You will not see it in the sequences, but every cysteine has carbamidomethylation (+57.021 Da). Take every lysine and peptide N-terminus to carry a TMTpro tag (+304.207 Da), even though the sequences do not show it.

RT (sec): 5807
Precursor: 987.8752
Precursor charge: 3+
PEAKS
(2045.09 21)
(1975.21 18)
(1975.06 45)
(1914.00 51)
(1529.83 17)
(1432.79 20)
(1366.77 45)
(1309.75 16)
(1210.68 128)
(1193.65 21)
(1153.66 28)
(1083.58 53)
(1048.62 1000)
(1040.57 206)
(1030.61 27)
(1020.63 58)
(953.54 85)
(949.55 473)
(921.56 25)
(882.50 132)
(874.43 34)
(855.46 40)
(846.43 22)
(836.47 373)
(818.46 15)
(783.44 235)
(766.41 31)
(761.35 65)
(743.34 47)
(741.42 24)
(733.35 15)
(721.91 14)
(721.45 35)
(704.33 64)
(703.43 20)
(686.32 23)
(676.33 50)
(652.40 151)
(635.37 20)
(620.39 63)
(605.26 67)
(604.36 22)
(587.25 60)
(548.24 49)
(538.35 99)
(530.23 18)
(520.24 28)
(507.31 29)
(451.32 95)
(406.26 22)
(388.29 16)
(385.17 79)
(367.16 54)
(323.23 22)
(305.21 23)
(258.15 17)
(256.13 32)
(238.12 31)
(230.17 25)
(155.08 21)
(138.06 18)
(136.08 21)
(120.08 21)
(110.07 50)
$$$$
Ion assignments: 136.08 [immonium Y] | 155.08 [int(PG)] | 238.12 [int(PGT-H2O)] | 256.13 [int(PGT)] | 258.15 [int(GIS)] | 305.21 [intact tag] | 385.17 [int(PGTE)] | 406.26 [b1+] | 451.32 [y1+] | 507.31 [b2+] | 538.35 [y2+] | 548.24 [int(PGTEY)] | 605.26 [int(PGTEYG)] | 620.39 [b3+] | 635.37 [y3-NH3+] | 652.40 [y3+] | 703.43 [b4-H2O+] | 721.45 [b4+] | 766.41 [y4-NH3+] | 783.44 [y4+] | 818.46 [b5-H2O+] | 836.47 [b5+] | 882.50 [y5+] | 921.56 [a6+] | 949.55 [b6+] | 953.54 [y6+] | 1020.63 [a7+] | 1030.61 [b7-H2O+] | 1040.57 [y7+] | 1048.62 [b7+] | 1153.66 [y8+] | 1193.65 [y9-NH3+] | 1210.68 [y9+] | 1309.75 [y10+] | 1366.77 [y11+] | 1432.79 [b11+] | 1529.83 [y12+] | 1914.00 [y16+]
Possible sequences: {"TTLTDLVPGTEYGVGISAVMNSK": 0.99}
Molecular formula: C118[13C]14H219N27[15N]4O42S
Calculated mass: 2960.6026 Da
Error: +0.4 ppm
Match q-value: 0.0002
Protein match: Tenascin-R (Tnr, Q05546)
Observed mass: 2960.604 Da
Order not fixed by the main ion series: P8-E11

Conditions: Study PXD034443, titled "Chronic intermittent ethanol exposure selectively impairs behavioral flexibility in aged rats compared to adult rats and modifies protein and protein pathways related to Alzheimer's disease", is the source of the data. The sample derives from Rattus norvegicus. Experimental condition: material: hippocampus; time: young adult (8 weeks old at start); tmt mix: ethanol gavage and water gavage rats; fraction: 11. Digestion enzyme: trypsin. The mass spectrometer was Q Exactive HF.